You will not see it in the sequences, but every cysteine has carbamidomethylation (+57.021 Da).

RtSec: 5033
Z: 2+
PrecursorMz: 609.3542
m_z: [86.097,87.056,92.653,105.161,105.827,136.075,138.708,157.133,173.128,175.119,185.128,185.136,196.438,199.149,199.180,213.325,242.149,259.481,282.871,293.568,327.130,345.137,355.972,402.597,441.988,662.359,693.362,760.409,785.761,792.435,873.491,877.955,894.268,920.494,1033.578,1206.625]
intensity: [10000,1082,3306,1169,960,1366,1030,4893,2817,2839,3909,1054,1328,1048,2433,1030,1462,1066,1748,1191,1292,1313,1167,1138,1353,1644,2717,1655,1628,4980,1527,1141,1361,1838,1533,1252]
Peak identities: y1 (175.119); y6 (693.362); y7 (792.435); y8 (920.494); y9 (1033.578); b2 (185.128); a2 (157.133); int(LQ) (242.149); immonium L/I (86.097); immonium N (87.056)
Rank 1: ALLQVNSAFVR
ID confidence: 0.99
Other possibilities: none close
Monoisotopic mass: 1216.6928 Da
Matched intensity: 48%
Backbone bonds with an ion: 5 of 10
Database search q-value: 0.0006
From protein: Clustered mitochondria protein homolog (si:ch211-166a6.5, A0A671VX12)
Protein positions: 373-383
Neutral mass: 1216.694 Da

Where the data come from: Sample from Sparus aurata. Sample conditions: material: skin mucus; treatment: hypoxia. Digestion protease: trypsin. Analysis was carried out on Q Exactive.